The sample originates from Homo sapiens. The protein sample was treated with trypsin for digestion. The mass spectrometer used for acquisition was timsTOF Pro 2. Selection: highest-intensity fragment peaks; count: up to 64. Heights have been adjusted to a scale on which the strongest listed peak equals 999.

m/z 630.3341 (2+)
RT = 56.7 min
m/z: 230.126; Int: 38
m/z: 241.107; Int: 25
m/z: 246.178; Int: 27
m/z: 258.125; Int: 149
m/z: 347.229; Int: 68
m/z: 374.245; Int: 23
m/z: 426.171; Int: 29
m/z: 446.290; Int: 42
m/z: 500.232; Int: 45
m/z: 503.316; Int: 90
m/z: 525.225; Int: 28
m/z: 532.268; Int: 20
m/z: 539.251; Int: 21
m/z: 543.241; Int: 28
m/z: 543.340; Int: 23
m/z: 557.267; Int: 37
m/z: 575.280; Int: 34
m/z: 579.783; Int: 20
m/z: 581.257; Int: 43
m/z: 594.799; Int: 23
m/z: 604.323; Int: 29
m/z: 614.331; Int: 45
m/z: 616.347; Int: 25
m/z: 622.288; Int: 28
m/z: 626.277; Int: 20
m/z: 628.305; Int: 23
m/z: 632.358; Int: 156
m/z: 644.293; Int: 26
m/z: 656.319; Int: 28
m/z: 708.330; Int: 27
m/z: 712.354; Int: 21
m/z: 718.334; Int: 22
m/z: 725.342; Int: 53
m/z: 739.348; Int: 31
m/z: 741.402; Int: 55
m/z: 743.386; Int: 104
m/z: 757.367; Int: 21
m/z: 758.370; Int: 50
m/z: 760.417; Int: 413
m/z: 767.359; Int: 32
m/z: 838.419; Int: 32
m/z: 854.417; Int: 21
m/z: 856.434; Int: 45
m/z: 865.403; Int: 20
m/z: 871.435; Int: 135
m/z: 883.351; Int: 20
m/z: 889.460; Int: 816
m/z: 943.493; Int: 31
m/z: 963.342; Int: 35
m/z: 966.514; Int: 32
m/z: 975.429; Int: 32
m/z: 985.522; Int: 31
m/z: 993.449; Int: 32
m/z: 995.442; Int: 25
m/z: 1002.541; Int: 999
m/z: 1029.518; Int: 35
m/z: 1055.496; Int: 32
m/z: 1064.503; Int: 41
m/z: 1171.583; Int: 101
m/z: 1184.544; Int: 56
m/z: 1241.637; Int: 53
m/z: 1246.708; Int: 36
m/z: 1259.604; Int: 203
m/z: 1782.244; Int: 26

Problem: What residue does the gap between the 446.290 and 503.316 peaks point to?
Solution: Delta = 57.026; match: glycine (G) (residue mass 57.021).

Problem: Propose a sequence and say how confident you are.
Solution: AWIEQEGVTVK
Confidence in the match: 99%
Not ruled out: -

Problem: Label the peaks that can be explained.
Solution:
230.126 a2
246.178 y2
258.125 b2
347.229 y3
446.290 y4
500.232 int(IEQE)
503.316 y5
557.267 int(WIEQ)
628.305 b5
632.358 y6
743.386 y7-NH3
760.417 y7
871.435 y8-H2O
889.460 y8
985.522 y9-NH3
1002.541 y9
1171.583 y10-NH3

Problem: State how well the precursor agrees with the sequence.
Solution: The m/z calculates to 630.3352, so the error is -1.7 ppm.